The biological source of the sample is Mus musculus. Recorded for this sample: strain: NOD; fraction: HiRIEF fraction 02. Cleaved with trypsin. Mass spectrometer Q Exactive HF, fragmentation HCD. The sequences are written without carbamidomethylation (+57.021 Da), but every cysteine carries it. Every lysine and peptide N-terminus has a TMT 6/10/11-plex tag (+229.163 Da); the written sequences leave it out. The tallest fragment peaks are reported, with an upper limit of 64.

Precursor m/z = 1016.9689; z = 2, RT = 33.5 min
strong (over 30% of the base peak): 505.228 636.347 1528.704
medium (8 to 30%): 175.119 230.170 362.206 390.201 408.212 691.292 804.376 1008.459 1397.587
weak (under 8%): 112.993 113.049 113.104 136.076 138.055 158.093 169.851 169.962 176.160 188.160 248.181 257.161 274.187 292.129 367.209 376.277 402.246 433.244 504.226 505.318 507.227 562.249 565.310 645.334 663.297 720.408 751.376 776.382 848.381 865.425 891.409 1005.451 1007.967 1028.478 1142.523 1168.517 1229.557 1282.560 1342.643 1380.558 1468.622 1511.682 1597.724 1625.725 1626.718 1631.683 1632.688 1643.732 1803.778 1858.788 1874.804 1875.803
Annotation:
175.12  y1
274.19  y2
402.25  y3
565.31  y4
636.35  y5
751.38  y6
865.43  y7
1028.48  y8
1142.52  y9
1229.56  y10
1342.64  y11
1528.70  y13
1643.73  y14
390.20  b1
505.23  b2
562.25  b3
691.29  b4
804.38  b5
891.41  b6
1005.45  b7
1168.52  b8
1282.56  b9
1397.59  b10
1468.62  b11
1631.68  b12
158.09  y1-NH3
257.16  y2-NH3
1511.68  y13-NH3
1625.73  y14-H2O
1626.72  y14-NH3
1380.56  b10-NH3
362.21  a1
663.30  a4
776.38  a5
1007.97  precursor-H2O²⁺
1008.46  precursor-NH3²⁺
292.13  int YQ
136.08  Imm-Y
230.17  tag ion
1632.69  b12 13C
Candidates:
1. CN[Deamidated]GEISNYNDAYQVR, probability 99%
Monoisotopic mass: 2031.9159 Da | Error: +3.6 ppm | Backbone bonds with an ion: 14 of 14 | Precursor neutral mass: 2031.923 Da